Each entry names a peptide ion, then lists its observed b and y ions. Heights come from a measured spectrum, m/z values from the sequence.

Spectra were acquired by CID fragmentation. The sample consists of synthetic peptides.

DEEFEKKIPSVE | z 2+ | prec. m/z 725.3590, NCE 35
245.077 130 b2
247.129 90 y2
334.161 30 y3
374.119 190 b3
400.747 10 y7++
431.214 729 y4
465.269 20 y8++
521.188 150 b4
538.803 230 y9++
544.298 120 y5
558.782 30 b9++
602.298 70 b10++
603.324 430 y10++
650.230 140 b5
651.832 320 b11++
667.846 649 y11++
672.393 210 y6
778.325 30 b6
800.488 340 y7
906.420 250 b7
929.530 320 y8
1019.504 999 b8
1076.599 120 y9
1116.557 20 b9
1203.589 20 b10
1205.641 40 y10

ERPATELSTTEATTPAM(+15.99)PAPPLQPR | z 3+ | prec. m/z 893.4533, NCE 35
272.172 40 y2
305.687 30 y5++
354.214 80 y6++
383.204 10 b3
400.230 40 y3
438.259 20 y8++
454.241 10 b4
511.776 50 y9++
513.314 20 y4
543.775 20 b10++
555.289 10 b5
595.821 480 y11++
608.296 30 b11++
610.367 30 y5
643.815 60 b12++
646.345 110 y12++
684.331 20 b6
694.339 50 b13++
696.869 40 y13++
707.420 450 y6
732.387 30 y14++
744.862 170 b14++
778.457 50 y7
793.389 20 b15++
797.415 70 b7
828.907 130 b16++
847.433 30 y16++
875.510 999 y8
884.447 130 b8
902.425 10 b17++
950.951 30 b18++
985.495 40 b9
986.470 280 b19++
1022.545 80 y9
1034.996 20 b20++
1083.523 10 b21++
1086.543 30 b10
1093.582 40 y10
1113.060 30 y21++
1140.065 60 b22++
1190.635 509 y11
1204.094 250 b23++
1215.585 40 b11
1286.622 60 b12
1291.683 60 y12
1387.670 60 b13
1392.730 20 y13
1488.718 210 b14
1656.807 10 b16
1803.843 20 b17
1971.933 10 b19

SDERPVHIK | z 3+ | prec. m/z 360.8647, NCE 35
203.066 130 b2
244.609 20 b4++
260.197 20 y2
293.135 40 b5++
297.192 20 y5++
342.669 20 b6++
375.243 90 y6++
397.256 40 y3
411.199 40 b7++
439.764 999 y7++
467.741 20 b8++
488.210 60 b4
497.277 340 y8++
593.377 10 y5

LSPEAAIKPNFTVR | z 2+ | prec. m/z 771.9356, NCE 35
274.187 10 y2
298.176 60 b3
375.235 30 y3
454.266 40 b9++
498.256 20 b5
522.303 50 y4
523.311 30 y9++
558.830 180 y10++
569.293 160 b6
584.822 10 b11++
636.346 20 y5
671.878 999 y12++
682.377 160 b7
684.880 50 b13++
715.394 170 y13++
733.399 769 y6
810.472 30 b8
861.494 460 y7
974.578 290 y8
1045.615 200 y9
1116.652 90 y10
1168.636 20 b11
1245.695 20 y11
1342.748 30 y12
1368.752 20 b13

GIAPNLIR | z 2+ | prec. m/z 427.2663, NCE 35
171.113 310 b2
175.119 20 y1
242.150 380 b3
288.203 40 y2
306.695 500 y5++
342.214 899 y6++
515.330 10 y4
566.330 30 b6
612.383 999 y5
679.414 40 b7
683.420 619 y6

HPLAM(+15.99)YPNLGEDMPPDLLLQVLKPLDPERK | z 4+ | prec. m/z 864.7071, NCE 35
419.240 10 b4
470.721 20 b8++
479.293 10 y12+++
527.263 120 b9++
529.309 50 y4
548.330 10 y9++
555.774 50 b10++
566.276 20 b5
593.024 10 y15+++
597.864 10 y10++
620.295 60 b11++
657.726 410 y17+++
661.893 20 y11++
677.808 270 b12++
701.406 70 y18+++
718.435 20 y12++
729.339 120 b6
743.329 170 b13++
757.420 20 y6
782.763 60 y20+++
791.855 50 b14++
801.770 60 y21+++
826.392 40 b7
831.519 40 y14++
839.465 80 y22+++
840.381 60 b15++
854.473 30 y7
889.033 30 y15++
900.469 30 b24+++
909.830 60 y24+++
937.559 130 y16++
938.164 50 b25+++
940.435 90 b8
964.184 20 y25+++
976.506 10 b26+++
982.568 20 y8
986.086 999 y17++
1008.857 20 b27+++
1010.979 20 b18++
1013.196 30 y26+++
1036.875 30 y27+++
1051.606 140 y18++
1053.519 90 b9
1067.521 20 b19++
1074.570 60 y28+++
1095.652 20 y9
1103.905 30 b29+++
1106.921 10 y29+++
1109.119 260 y19++
1110.540 180 b10
1131.550 30 b20++
1173.641 70 y20++
1181.084 30 b21++
1194.720 10 y10
1202.151 220 y21++
1239.583 20 b11
1258.693 20 y22++
1322.779 10 y11
1354.610 30 b12
1485.650 40 b13

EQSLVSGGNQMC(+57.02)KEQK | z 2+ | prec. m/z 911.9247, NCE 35
258.108 30 b2
275.171 40 y2
345.140 20 b3
404.214 50 y3
458.225 30 b4
532.309 80 y4
533.244 20 y8++
557.293 50 b5
590.266 20 y10++
633.782 100 y11++
644.325 20 b6
683.316 90 y12++
692.340 180 y5
701.346 20 b7
710.321 20 b13++
739.858 160 y13++
758.368 10 b8
774.843 90 b14++
783.374 589 y14++
823.380 150 y6
838.872 150 b15++
847.403 220 y15++
872.411 40 b9
951.439 50 y7
1000.469 20 b10
1065.482 70 y8
1122.503 150 y9
1131.510 30 b11
1179.525 370 y10
1266.557 999 y11
1291.541 30 b12
1365.625 210 y12
1419.635 50 b13
1478.709 30 y13
1548.678 130 b14
1565.741 60 y14
1676.737 20 b15

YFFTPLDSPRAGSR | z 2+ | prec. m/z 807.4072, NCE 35
311.139 80 b2
365.701 170 y7++
390.210 40 y4
458.207 50 b3
528.283 90 y10++
546.311 20 y5
559.255 90 b4
578.807 60 y11++
643.363 60 y6
652.341 100 y12++
725.875 40 y13++
730.395 999 y7
769.392 10 b6
845.422 20 y8
884.419 200 b7
1055.559 90 y10
1156.607 20 y11
1224.605 30 b10
1439.695 20 b13

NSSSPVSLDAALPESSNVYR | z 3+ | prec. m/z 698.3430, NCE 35
202.082 10 b2
289.114 20 b3
338.182 50 y2
376.146 20 b4
437.251 20 y3
476.230 909 y8++
532.772 70 y9++
551.294 50 y4
568.291 30 y10++
572.267 310 b6
603.809 30 y11++
638.326 60 y5
659.299 30 b7
661.323 70 y12++
717.865 10 y13++
725.358 80 y6
761.381 30 y14++
772.384 40 b8
810.915 20 y15++
854.400 100 y7
859.441 260 y16++
887.411 30 b9
902.957 170 y17++
946.473 320 y18++
951.453 999 y8
958.448 30 b10
989.989 50 y19++
1029.485 220 b11
1064.537 40 y9
1142.569 190 b12

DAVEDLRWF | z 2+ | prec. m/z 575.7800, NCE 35
187.071 140 b2
286.140 300 b3
415.182 150 b4
482.748 689 y7++
508.267 549 y3
518.267 20 y8++
530.209 90 b5
621.351 140 y4
643.293 310 b6
736.378 450 y5
865.420 999 y6
964.489 190 y7

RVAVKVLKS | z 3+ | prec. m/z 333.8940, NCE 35
106.050 114 y1
128.592 681 b2++
213.645 45 b4++
223.652 227 y4++
234.145 91 y2
256.177 227 b2
277.692 45 b5++
287.700 204 y5++
327.214 363 b3
347.229 182 y3
383.769 272 b7++
426.282 840 b4
446.297 431 y4
447.816 999 b8++
554.377 250 b5
574.392 68 y5
653.446 45 b6
766.530 23 b7

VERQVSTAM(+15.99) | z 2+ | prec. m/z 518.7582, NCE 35
166.053 355 y1
229.118 53 b2
237.090 250 y2
338.138 184 y3
385.219 66 b3
404.703 13 y7++
425.170 552 y4
436.235 66 b8++
469.224 26 y8++
513.278 39 b4
612.346 999 b5
652.297 39 y6
699.378 329 b6
800.426 329 b7
808.398 131 y7
871.463 959 b8

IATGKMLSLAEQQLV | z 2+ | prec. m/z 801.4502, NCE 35
286.176 20 b3
343.198 50 b4
358.212 40 b7++
359.229 50 y3
458.270 30 b9++
471.293 50 b5
487.287 70 y4
493.789 10 b10++
558.310 10 b11++
602.333 110 b6
616.330 120 y5
622.339 60 b12++
630.355 80 y11++
658.866 40 y12++
686.369 689 b13++
687.367 390 y6
709.390 210 y13++
715.417 679 b7
742.911 999 b14++
744.908 110 y14++
887.483 470 y8
915.533 629 b9
986.570 500 b10
1000.567 60 y9
1115.613 260 b11
1131.608 40 y10
1243.672 150 b12
1259.703 50 y11
1316.724 20 y12
1371.730 100 b13
1417.772 10 y13